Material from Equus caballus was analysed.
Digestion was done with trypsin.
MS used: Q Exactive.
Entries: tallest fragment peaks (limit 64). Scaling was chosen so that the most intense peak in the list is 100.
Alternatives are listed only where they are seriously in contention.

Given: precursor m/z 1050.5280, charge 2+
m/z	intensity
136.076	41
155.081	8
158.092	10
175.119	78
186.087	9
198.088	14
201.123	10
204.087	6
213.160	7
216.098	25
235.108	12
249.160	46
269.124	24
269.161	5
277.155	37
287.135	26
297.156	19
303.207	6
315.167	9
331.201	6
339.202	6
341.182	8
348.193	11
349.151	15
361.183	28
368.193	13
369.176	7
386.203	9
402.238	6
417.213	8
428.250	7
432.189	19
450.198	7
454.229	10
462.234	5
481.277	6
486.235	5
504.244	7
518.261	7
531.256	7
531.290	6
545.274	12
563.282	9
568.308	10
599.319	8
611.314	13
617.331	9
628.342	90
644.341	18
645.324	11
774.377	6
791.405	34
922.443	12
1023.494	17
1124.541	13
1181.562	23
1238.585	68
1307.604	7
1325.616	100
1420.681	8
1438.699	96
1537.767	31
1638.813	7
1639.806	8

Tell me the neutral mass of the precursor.
Multiplying (m/z − 1.00728) by 2 gives a neutral mass of 2099.041 Da.

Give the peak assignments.
* 175.119 = y1+
* 361.183 = y3+
* 531.290 = y5+
* 628.342 = y6+
* 791.405 = y7+
* 922.443 = y8+
* 1023.494 = y9+
* 1124.541 = y10+
* 1181.562 = y11+
* 1238.585 = y12+
* 1325.616 = y13+
* 1438.699 = y14+
* 1537.767 = y15+
* 1638.813 = y16+
* 277.155 = b2+
* 348.193 = b3+
* 462.234 = b4+
* 563.282 = b5+
* 158.092 = y1-NH3+
* 611.314 = y6-NH3+
* 774.377 = y7-NH3+
* 1307.604 = y13-H2O+
* 1420.681 = y14-H2O+
* 545.274 = b5-H2O+
* 644.341 = b6-H2O+
* 645.324 = b6-NH3+
* 249.160 = a2+
* 155.081 = internal PG
* 186.087 = internal AN
* 198.088 = internal NT-H2O
* 201.123 = internal TV
* 213.160 = internal VL
* 216.098 = internal NT
* 235.108 = internal YA
* 269.124 = internal ANT-H2O
* 287.135 = internal ANT
* 297.156 = internal NTV-H2O
* 315.167 = internal NTV
* 339.202 = internal PGIA
* 349.151 = internal YAN
* 386.203 = internal ANTV
* 428.250 = internal NTVL
* 450.198 = internal YANT
* 454.229 = internal PGIAD
* 136.076 = imm(Y)
* 1639.806 = y16+ iso1

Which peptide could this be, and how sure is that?
LYANTVLSGGTTMYPGIADR - 99%

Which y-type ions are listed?
y1, y3, y5, y6, y7, y8, y9, y10, y11, y12, y13, y14, y15 and y16.

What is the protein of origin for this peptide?
Actin, cytoplasmic 1 (ACTB, P60708), residues 293 to 312 (shared; other genes: 2).

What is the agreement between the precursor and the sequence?
Error +2.7 ppm vs. calculated m/z 1050.5251.

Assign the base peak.
m/z: 1325.616 | Ion: y13+ | Description: the last 13 residues (SGGTTMYPGIADR), charge 1+